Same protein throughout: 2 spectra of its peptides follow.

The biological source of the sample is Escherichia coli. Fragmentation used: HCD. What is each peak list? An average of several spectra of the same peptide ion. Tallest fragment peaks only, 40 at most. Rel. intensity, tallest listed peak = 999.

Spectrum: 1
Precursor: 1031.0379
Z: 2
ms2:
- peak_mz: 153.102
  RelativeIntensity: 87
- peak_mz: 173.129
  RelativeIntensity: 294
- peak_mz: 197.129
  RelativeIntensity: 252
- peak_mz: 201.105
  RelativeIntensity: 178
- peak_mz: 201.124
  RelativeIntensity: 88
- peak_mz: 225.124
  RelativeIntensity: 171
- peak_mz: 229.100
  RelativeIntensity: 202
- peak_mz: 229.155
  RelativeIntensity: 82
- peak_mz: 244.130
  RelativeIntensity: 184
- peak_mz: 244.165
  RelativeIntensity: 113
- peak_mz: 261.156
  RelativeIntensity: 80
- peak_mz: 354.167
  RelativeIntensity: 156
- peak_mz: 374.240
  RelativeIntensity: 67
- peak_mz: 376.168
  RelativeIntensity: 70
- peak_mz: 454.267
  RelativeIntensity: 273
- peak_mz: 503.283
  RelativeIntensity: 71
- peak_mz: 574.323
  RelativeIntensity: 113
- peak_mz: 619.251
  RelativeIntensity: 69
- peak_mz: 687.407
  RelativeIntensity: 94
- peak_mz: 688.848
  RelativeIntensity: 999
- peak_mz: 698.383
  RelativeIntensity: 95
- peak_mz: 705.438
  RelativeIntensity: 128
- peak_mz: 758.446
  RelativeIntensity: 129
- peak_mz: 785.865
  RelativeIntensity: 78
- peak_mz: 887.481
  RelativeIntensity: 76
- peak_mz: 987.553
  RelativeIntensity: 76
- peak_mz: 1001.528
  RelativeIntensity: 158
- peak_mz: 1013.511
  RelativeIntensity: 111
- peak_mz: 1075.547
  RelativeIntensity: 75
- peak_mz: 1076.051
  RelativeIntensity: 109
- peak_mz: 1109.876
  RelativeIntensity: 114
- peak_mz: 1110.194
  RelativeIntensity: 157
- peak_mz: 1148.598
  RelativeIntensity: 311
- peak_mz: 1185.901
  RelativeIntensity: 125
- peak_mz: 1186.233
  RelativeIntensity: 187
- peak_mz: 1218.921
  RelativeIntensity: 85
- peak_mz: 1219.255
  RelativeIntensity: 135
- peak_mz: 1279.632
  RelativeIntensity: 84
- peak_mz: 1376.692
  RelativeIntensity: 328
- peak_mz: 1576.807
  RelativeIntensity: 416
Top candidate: NLEKTVPMFNEALAELNK, very strong
Peak labels:
ion	m/z
y12++	688.848
y14	1576.807
y12	1376.692
y10	1148.598
int(TV-CO)	173.129
int(VP)	197.129
int(PM)	229.100
y2-NH3	244.130
int(PM-CO)	201.105
y9	1001.528
y7	758.446
y5	574.323
y6	687.407
int(TV)	201.124
y11	1279.632
y2	261.156
y8	887.481
y4	503.283
int(PMF)	376.168
int(PMFNE)	619.251
y3	374.240

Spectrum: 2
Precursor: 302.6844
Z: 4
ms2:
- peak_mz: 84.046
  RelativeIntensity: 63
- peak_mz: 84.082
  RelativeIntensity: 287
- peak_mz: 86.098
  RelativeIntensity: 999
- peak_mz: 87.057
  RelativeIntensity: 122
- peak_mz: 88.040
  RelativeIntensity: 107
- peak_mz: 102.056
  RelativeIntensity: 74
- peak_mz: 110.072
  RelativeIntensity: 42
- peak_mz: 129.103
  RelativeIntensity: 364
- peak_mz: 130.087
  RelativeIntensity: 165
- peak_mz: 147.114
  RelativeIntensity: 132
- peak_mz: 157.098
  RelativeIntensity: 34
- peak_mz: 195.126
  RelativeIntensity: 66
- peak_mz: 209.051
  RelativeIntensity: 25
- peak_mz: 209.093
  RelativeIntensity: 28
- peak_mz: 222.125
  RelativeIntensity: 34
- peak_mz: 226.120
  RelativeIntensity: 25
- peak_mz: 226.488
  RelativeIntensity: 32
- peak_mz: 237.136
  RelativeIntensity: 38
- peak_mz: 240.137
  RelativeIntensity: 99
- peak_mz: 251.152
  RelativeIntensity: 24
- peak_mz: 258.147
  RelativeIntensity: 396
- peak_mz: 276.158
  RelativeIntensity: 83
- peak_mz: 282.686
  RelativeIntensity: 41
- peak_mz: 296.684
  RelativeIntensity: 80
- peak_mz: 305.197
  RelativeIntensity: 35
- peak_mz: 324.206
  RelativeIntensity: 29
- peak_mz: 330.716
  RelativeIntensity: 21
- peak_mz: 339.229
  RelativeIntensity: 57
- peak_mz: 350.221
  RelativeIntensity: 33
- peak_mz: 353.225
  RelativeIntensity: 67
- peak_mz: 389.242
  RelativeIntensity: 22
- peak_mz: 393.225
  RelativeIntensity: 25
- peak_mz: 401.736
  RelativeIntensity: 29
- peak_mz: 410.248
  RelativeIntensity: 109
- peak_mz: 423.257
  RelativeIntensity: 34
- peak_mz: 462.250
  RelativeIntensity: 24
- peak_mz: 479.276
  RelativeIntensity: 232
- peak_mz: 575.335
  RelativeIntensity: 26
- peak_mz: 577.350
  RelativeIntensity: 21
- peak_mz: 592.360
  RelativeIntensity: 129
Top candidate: NKVHIINLEK, very strong
Peak labels:
ion	m/z
immonium L/I	86.098
y2-H2O	258.147
y1-H2O	129.103
immonium K-NH3	84.082
b4	479.276
y1-NH3	130.087
y1	147.114
b5	592.360
a1	87.057
b7++	410.248
y2	276.158
b5++	296.684
immonium E	102.056
b6++	353.225
y3++	195.126
immonium E-H2O	84.046
immonium H	110.072
int(VH)	237.136
int(VHI)	350.221
b3-H2O	324.206
b7-NH3++	401.736
b5-NH3	575.335
b2-NH3	226.120
int(HI)	251.152
b4-NH3	462.250
y3	389.242

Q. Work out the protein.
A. Small ribosomal subunit protein uS2 (rpsB, P0A7V0).

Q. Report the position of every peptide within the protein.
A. NKVHIINLEK (36-45), NLEKTVPMFNEALAELNK (42-59).

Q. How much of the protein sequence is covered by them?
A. covered=24; length=241 residues; coverage=10%